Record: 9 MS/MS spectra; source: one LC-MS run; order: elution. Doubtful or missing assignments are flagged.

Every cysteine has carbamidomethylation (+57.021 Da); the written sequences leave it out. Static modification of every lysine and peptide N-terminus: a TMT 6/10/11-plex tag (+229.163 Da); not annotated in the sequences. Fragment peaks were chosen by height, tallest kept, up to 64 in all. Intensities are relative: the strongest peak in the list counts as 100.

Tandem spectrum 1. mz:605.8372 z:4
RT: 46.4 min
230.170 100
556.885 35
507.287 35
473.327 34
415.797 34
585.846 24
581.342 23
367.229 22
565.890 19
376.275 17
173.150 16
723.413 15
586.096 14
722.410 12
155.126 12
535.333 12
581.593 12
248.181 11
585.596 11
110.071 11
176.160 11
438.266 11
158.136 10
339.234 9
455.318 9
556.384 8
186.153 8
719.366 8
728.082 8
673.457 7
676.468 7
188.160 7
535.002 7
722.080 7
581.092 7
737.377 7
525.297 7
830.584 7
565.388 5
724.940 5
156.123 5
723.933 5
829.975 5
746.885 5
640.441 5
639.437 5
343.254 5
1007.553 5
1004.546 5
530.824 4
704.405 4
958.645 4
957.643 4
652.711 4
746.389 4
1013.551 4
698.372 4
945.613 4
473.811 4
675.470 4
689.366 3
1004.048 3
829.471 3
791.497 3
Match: HAS(ph)PDKWNDKPK with an M+1 precursor
Estimated probability: 65%
Also possible: HAS(ph)PDKWN(deam)DKPK (35%)
Taxon: Homo sapiens
What each peak is (top candidate): 110.071 is imm H, 230.170 is cleaved tag, 339.234 is a_1, 367.229 is b_1, 376.275 is y_1, 415.797 is y_3^2, 438.266 is b_2, 455.318 is y_2-H2O, 473.327 is y_2, 507.287 is b_3-H3PO4, 535.002 is y_7^3, 535.333 is y_7^3+i, 581.092 is precursor-H3PO4^4, 581.342 is precursor-H3PO4^4+i, 581.593 is precursor-H3PO4^4+2i, 719.366 is b_5-H3PO4, 746.389 is b_9-H3PO4^2, 746.885 is b_9-H3PO4^2+i, 830.584 is y_3, 945.613 is y_4

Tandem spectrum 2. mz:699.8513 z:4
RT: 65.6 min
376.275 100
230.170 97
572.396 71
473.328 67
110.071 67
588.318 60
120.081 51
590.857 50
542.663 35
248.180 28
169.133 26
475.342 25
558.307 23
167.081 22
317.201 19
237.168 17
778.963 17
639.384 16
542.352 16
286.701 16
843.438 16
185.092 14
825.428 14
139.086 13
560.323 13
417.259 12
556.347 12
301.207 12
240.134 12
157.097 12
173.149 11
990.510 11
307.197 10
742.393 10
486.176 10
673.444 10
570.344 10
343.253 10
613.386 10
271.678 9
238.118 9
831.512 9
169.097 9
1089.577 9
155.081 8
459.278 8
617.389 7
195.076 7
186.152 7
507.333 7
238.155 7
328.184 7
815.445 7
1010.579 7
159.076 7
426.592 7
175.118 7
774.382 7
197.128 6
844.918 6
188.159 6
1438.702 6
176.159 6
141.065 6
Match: ATGEPGTFVCTSHLPAAASAS(ph)PK with an M+1 precursor
Estimated probability: 98%
Taxon: Homo sapiens
What each peak is: 110.071 is imm H, 120.081 is imm F, 141.065 is int(TG-H2O), 155.081 is int(PG), 159.076 is int(TG), 169.097 is int(PA), 230.170 is cleaved tag, 237.168 is y_2^2, 240.134 is int(PAA), 271.678 is y_3-H3PO4^2, 301.207 is b_1, 307.197 is y_4-H3PO4^2, 376.275 is y_1, 459.278 is b_3, 473.328 is y_2, 486.176 is int(CTSH), 542.352 is y_3-H3PO4, 560.323 is a_4, 588.318 is b_4, 613.386 is y_4-H3PO4, 742.393 is b_6, 815.445 is a_7, 825.428 is b_7-H2O, 843.438 is b_7, 990.510 is b_8, 1010.579 is y_9-H3PO4, 1089.577 is b_9

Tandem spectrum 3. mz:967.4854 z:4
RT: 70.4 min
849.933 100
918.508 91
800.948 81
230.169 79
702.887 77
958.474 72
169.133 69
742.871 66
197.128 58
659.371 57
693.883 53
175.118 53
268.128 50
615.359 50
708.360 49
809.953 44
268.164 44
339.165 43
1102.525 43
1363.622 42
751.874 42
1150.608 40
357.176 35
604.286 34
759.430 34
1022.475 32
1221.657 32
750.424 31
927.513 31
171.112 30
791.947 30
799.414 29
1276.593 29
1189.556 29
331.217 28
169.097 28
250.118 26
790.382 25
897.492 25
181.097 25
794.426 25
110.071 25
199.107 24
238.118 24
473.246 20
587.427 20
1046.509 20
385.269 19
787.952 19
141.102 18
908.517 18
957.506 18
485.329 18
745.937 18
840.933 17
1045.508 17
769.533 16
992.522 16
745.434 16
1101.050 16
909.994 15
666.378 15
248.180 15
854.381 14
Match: KLS(ph)TTGSSDSITPVAPTSAVSSSGSPASVM(ox)TNMR with an M+1 precursor
Estimated probability: 55%
Also possible: KLS(ph)TTGSSDSITPVAPTSAVSSSGSPASVMTNM(ox)R with an M+1 precursor (30%)
Taxon: Homo sapiens
What each peak is (top candidate): 175.118 is y_1, 230.169 is cleaved tag, 268.164 is int(PVA), 357.176 is int(APTS), 385.269 is b_3-H3PO4^2, 587.427 is b_1, 604.286 is y_5-CH4SO, 659.371 is b_9-H3PO4^2, 702.887 is b_10-H3PO4^2, 708.360 is b_9^2, 742.871 is b_10-H2O^2, 751.874 is b_10^2, 759.430 is b_11-H3PO4^2, 769.533 is b_3-H3PO4, 790.382 is y_7-CH4SO, 799.414 is b_11-H2O^2, 809.953 is b_12-H3PO4^2, 849.933 is b_12-H2O^2, 854.381 is y_7, 958.474 is y_9-CH4SO, 992.522 is b_15^2, 1022.475 is y_9, 1045.508 is y_10-CH4SO, 1046.509 is y_10-CH4SO+i, 1102.525 is y_11-CH4SO, 1189.556 is y_12-CH4SO, 1276.593 is y_13-CH4SO, 1363.622 is y_14-CH4SO

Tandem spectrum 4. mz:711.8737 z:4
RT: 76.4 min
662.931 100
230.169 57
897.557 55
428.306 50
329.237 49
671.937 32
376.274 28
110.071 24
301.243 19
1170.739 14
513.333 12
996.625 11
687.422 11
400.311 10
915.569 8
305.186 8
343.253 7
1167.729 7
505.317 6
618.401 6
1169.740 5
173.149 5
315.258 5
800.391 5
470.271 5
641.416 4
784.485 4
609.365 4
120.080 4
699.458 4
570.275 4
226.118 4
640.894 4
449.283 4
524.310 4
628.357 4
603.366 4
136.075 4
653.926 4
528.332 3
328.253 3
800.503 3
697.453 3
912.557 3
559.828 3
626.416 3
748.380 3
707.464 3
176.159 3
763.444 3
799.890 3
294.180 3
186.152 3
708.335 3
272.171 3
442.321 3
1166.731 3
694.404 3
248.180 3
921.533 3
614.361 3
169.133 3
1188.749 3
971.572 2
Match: RGPS(ph)PACSDSSTLALIHSALHK with an M+1 precursor
Estimated probability: 90%
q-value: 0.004
Taxon: Homo sapiens
What each peak is: 110.071 is imm H, 230.169 is cleaved tag, 305.186 is b_4-H3PO4^2, 376.274 is y_1, 513.333 is y_2, 570.275 is b_9-H3PO4^2, 609.365 is b_4-H3PO4, 626.416 is y_3, 697.453 is y_4, 784.485 is y_5, 799.890 is b_14-H3PO4^2, 800.391 is b_14-H3PO4^2+i

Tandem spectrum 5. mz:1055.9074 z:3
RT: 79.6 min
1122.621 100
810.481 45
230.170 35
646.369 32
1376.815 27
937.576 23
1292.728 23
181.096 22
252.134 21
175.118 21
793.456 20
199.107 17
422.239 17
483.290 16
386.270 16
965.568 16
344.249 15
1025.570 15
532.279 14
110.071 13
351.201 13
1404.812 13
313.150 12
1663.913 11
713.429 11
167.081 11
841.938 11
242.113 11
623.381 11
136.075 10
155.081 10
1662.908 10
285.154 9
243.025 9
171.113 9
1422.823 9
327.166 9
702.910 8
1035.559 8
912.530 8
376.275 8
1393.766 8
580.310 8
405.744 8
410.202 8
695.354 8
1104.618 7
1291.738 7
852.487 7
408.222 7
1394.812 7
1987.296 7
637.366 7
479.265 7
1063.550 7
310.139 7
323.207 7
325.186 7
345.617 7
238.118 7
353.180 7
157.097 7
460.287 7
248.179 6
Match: RPAS(ph)TAGLPTAGLPTATGLPSGAPPGVATIR with an M+1 precursor
Estimated probability: 60%
Also possible: RPAST(ph)AGLPTAGLPTATGLPSGAPPGVATIR with an M+1 precursor (30%)
Taxon: Homo sapiens
What each peak is (top candidate): 155.081 is int(PG), 157.097 is int(GV), 171.113 is int(GL), 175.118 is y_1, 181.096 is int(PT-H2O), 199.107 is int(PT), 230.170 is cleaved tag, 242.113 is int(PSG), 252.134 is int(PPG), 313.150 is int(PSGA), 325.186 is int(PGVA), 327.166 is int(PTAG), 351.201 is int(PPGV), 386.270 is b_1, 405.744 is y_8^2, 410.202 is int(PSGAP), 422.239 is int(PPGVA), 460.287 is y_4, 483.290 is b_8-H3PO4^2, 532.279 is b_8^2, 623.381 is b_4-H3PO4, 646.369 is b_12-H3PO4^2, 695.354 is b_12^2, 702.910 is b_13-H3PO4^2, 713.429 is y_7, 793.456 is y_8-NH3, 810.481 is y_8, 841.938 is b_15-H2O^2, 852.487 is b_7-H3PO4, 965.568 is b_8-H3PO4, 1025.570 is y_11, 1063.550 is b_8, 1104.618 is y_12-H2O, 1122.621 is y_12, 1291.738 is b_12-H3PO4, 1292.728 is y_14, 1393.766 is y_15, 1404.812 is b_13-H3PO4, 1662.908 is y_18, 1663.913 is y_18+i

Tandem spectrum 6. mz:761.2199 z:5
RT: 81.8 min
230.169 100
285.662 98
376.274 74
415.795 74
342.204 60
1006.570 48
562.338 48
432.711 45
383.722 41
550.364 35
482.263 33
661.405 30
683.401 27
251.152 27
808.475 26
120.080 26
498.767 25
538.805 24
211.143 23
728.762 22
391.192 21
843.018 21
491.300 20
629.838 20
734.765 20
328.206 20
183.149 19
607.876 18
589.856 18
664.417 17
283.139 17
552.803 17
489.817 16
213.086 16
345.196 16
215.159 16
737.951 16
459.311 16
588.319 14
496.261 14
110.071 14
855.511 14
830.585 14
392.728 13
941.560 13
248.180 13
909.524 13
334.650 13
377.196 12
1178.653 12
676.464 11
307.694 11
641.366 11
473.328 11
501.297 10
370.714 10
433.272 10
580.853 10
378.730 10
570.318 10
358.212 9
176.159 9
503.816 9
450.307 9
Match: RDS(ph)ITPDIATKPGQPLFLDSIS(ph)PKK with an M+1 precursor
Estimated probability: 85%
Also possible: RDS(ph)ITPDIATKPGQPLFLDS(ph)ISPKK with an M+1 precursor (10%)
Taxon: Homo sapiens
What each peak is (top candidate): 120.080 is imm F, 183.149 is int(PL-CO), 211.143 is int(PL), 213.086 is int(PD), 230.169 is cleaved tag, 251.152 is b_2^2, 283.139 is int(PGQ), 285.662 is b_3-H3PO4^2, 334.650 is b_3^2, 342.204 is b_4-H3PO4^2, 358.212 is int(PLF), 376.274 is y_1, 391.192 is b_4^2, 392.728 is b_5-H3PO4^2, 415.795 is y_3^2, 432.711 is b_5-H2O^2, 450.307 is y_4-H3PO4^2, 459.311 is int(TK), 498.767 is b_7-H3PO4^2, 501.297 is b_2, 550.364 is y_6-H3PO4^2, 570.318 is b_3-H3PO4, 607.876 is y_7-H3PO4^2, 664.417 is y_8-H3PO4^2, 683.401 is b_4-H3PO4, 737.951 is y_9-H3PO4^2, 830.585 is y_3, 843.018 is y_11-H3PO4^2, 855.511 is int(PDIATK)

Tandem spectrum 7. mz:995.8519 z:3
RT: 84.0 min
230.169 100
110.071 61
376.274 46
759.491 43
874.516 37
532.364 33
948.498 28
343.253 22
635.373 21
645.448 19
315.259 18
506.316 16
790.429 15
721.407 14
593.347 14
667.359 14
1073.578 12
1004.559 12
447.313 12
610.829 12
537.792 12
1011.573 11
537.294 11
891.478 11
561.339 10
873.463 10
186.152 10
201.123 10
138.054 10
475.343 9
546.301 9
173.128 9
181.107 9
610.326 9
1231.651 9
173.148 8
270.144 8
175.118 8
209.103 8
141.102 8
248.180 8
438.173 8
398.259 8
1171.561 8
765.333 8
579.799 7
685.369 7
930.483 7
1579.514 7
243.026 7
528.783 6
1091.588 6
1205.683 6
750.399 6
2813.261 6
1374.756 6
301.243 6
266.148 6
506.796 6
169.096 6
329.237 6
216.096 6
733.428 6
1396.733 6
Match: IYSQS(ph)TLSLSTVANEAHN(deam)NLGVK
Estimated probability: 90%
Taxon: Homo sapiens
What each peak is: 110.071 is imm H, 173.128 is int(LS-CO), 181.107 is int(AH-CO), 201.123 is int(LS), 209.103 is int(AH), 216.096 is int(SQ), 230.169 is cleaved tag, 315.259 is a_1, 343.253 is b_1, 376.274 is y_1, 438.173 is int(AHN(deam)N), 475.343 is y_2, 506.316 is b_2, 532.364 is y_3, 593.347 is b_3, 645.448 is y_4, 721.407 is b_4, 759.491 is y_5, 790.429 is b_5-H3PO4, 874.516 is y_6, 891.478 is b_6-H3PO4, 1004.559 is b_7-H3PO4, 1011.573 is y_7, 1091.588 is b_8-H3PO4, 1171.561 is b_8-H2O, 1396.733 is y_11

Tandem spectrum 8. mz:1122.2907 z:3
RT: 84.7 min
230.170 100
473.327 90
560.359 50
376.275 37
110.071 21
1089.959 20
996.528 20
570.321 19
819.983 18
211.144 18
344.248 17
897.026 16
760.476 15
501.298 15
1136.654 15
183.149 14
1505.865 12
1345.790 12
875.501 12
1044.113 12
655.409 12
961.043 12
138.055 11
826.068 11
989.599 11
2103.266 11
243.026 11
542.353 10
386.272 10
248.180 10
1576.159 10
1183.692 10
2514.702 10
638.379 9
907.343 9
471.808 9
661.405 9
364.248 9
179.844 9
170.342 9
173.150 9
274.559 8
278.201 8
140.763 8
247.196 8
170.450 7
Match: RDSIT(ph)PDIATKPGQPLFLDSISPK with an M+1 precursor
Estimated probability: 45%
Also possible: RDS(ph)ITPDIATKPGQPLFLDSISPK with an M+1 precursor (40%)
Taxon: Homo sapiens
What each peak is (top candidate): 183.149 is int(PL-CO), 211.144 is int(PL), 230.170 is cleaved tag, 376.275 is y_1, 386.272 is b_1, 473.327 is y_2, 501.298 is b_2, 542.353 is y_3-H2O, 560.359 is y_3, 570.321 is b_3-H2O, 760.476 is y_5, 819.983 is b_11-H3PO4^2, 875.501 is y_6, 897.026 is b_13-H3PO4^2, 961.043 is b_14-H3PO4^2, 996.528 is b_7-H3PO4, 1345.790 is y_10

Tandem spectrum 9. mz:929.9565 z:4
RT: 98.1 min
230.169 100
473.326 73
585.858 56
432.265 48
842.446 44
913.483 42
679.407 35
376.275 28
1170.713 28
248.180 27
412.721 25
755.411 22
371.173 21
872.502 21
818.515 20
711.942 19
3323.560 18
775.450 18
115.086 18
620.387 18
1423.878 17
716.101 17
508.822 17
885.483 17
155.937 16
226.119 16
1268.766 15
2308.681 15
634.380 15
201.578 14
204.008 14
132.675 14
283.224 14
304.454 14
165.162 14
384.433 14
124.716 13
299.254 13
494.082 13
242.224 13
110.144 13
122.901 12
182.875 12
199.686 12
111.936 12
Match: TTPPESAPQNGPSPM(ox)AALMSVADTLGTAHS(ph)PK with an M+1 precursor
Estimated probability: 60%
What each peak is: 230.169 is cleaved tag, 376.275 is y_1, 432.265 is b_2, 473.326 is y_2, 679.407 is y_4-H3PO4, 755.411 is b_5, 842.446 is b_6, 885.483 is a_7, 913.483 is b_7

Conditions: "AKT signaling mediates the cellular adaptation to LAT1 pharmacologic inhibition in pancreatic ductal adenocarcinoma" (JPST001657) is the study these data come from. The biological source of the sample is Homo sapiens. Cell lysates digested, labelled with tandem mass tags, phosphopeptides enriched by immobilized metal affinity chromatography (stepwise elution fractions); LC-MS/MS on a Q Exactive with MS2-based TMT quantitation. Enzyme: trypsin. Mass spectrometer used: Q Exactive.